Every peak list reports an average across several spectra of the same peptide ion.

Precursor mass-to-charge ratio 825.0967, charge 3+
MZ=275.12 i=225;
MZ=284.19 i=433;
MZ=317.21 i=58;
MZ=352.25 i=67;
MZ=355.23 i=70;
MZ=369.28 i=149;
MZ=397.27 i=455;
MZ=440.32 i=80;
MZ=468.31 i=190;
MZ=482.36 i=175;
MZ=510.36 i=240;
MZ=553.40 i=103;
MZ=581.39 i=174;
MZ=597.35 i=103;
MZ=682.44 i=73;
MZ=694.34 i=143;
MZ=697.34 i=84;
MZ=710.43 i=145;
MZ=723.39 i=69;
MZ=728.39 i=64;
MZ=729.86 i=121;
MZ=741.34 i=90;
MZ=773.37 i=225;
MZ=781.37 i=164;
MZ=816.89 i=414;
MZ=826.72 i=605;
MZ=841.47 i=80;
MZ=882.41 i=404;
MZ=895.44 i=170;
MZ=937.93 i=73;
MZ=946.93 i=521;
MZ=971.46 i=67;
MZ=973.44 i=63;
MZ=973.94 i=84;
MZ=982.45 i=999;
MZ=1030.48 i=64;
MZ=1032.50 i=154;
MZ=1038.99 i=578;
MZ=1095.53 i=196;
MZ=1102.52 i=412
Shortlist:
#1 GLLLLAEMSSAGNLAHGDYTAAAVK | 99%
Modifications: none; Elemental formula: C108H177N29O35S; Monoisotopic mass: 2472.2683 Da; Cleavages seen: 13 of 24; Stretches of unproven order: G1-L3, G12-A15, G17-D18, Y19-A22, A23-K25
Annotation: b3 = 284.19 | y3 = 317.21 | a4 = 369.28 | b4 = 397.27 | a5 = 482.36 | b5 = 510.36 | a6 = 553.40 | b6 = 581.39 | a7 = 682.44 | y14^2 = 694.34 | b7 = 710.43 | y7 = 723.39 | y15^2 = 729.86 | y16^2 = 773.37 | y17^2 = 816.89 | b8 = 841.47 | y18^2 = 882.41 | y9 = 895.44 | y19-H2O^2 = 937.93 | y19^2 = 946.93 | y20-H2O^2 = 973.44 | y20-NH3^2 = 973.94 | y20^2 = 982.45 | y21-NH3^2 = 1030.48 | y10 = 1032.50 | y21^2 = 1038.99 | y22^2 = 1095.53

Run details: This one is from Zea mays. The data were collected using CID fragmentation.